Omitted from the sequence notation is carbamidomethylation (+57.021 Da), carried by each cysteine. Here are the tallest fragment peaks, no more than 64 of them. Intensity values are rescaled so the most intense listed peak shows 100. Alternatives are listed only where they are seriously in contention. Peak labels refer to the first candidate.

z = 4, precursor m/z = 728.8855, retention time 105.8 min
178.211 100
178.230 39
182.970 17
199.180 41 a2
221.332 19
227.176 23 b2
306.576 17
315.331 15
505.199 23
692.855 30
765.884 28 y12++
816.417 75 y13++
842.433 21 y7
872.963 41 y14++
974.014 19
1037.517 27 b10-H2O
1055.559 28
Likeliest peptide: LLLQGEADQSLLTFIDK(gg)AMHGELQK
Confidence: 55%
Also possible: LLLQGEADQSLLTFIDKAMHGELQK(gg) (5%)
The peaks do not settle the modification site.

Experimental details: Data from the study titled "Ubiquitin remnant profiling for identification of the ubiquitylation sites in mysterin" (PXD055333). The sample under study is from Homo sapiens. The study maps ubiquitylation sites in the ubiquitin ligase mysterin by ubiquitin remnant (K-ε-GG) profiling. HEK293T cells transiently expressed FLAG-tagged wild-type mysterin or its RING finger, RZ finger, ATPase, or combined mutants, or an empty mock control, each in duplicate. Recorded for this sample: strain: HEK293T; material: cells; genotype: mysterin RING finger mutant (H4014N) overexpression; extract: K-ε-GG ubiquitin remnant peptide enrichment. The peptides result from digestion with trypsin. Instrument: Orbitrap Fusion Lumos (fragmentation by HCD).